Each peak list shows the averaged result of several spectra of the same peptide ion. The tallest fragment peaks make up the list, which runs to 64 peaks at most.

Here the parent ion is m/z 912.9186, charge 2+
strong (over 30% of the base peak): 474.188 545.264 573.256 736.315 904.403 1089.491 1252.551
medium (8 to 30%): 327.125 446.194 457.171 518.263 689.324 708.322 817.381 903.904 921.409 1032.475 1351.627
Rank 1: PDNFVYGQSGAGNNWAK
Posterior probability: 0.99
Alternatives: n/a
Elemental formula: C81H113N23O26 | Calculated mass: 1823.8227 Da | Matched intensity: 100% | Backbone bonds with an ion: 9 of 16 | Order not fixed by the main ion series: P1-N3, G10-A11, G12-N13, N14-K17
Interpreted peaks: 327.125 = b3; 446.194 = a4; 457.171 = b4-NH3; 474.188 = b4; 518.263 = y4; 545.264 = a5; 573.256 = b5; 689.324 = y6; 708.322 = a6; 736.315 = b6; 817.381 = y8; 903.904 = p-H2O^2; 904.403 = y9; 921.409 = b8; 1032.475 = y10; 1089.491 = y11; 1252.551 = y12; 1351.627 = y13

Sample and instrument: Sample organism: Zea mays. The spectra were recorded with CID fragmentation.